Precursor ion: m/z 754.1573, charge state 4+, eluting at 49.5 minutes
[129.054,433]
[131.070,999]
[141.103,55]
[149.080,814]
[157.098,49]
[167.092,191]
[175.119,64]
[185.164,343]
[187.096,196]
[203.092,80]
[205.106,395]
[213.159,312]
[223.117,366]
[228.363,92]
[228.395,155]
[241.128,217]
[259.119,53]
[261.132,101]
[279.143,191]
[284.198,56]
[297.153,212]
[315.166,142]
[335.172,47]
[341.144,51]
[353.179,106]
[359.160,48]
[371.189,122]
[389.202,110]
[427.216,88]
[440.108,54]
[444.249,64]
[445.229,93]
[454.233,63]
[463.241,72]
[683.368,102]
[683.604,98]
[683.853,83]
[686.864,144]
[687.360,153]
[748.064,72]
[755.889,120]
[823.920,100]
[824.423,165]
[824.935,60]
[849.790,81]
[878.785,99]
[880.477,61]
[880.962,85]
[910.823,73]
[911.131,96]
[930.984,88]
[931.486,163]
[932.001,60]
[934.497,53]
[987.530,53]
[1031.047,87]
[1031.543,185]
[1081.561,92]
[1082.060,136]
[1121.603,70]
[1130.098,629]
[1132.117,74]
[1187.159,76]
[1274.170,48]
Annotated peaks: 175.119 y1+ +R, 686.864 y12++, 823.920 y14++ +HH, 880.477 y15++ +I, 930.984 y16++ +T, 987.530 y17++ +L, 1031.047 y18++ +S, 1081.561 y19++ +T, 1130.098 y20++ +P, 910.823 y25+++, 934.497 y26+++ +A, 213.159 b2+ +VI, 284.198 b3+ +A, 1121.603 y20-NH3++, 185.164 a2+, 687.360 y12++ 13C, 824.423 y14++ 13C, 931.486 y16++ 13C, 1031.543 y18++ 13C, 1082.060 y19++ 13C
Sequences that fit: {"VIAPSSSLPTSLTIHHPRESSNVVVTER": 0.90}
Modifications: none | Chemical formula: C130H217N39O43 | Theoretical neutral mass: 3012.5992 Da | Intensity explained: 31% | Backbone bonds with an ion: 11 of 27 | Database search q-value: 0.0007 | From protein: Desmoglein-1 (DSG1, Q02413) | Position in protein: 898-925 | Observed mass: 3012.600 Da | Residues the ladder does not order: V1-I2, P4-L8, P17-E27

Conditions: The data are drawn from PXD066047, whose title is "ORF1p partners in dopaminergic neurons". Organisms in this study: Homo sapiens and Mus musculus. Recorded for this sample: material: differentiated dopaminergic neurons. The digesting enzyme was trypsin. These are HCD spectra acquired on Orbitrap Exploris 480.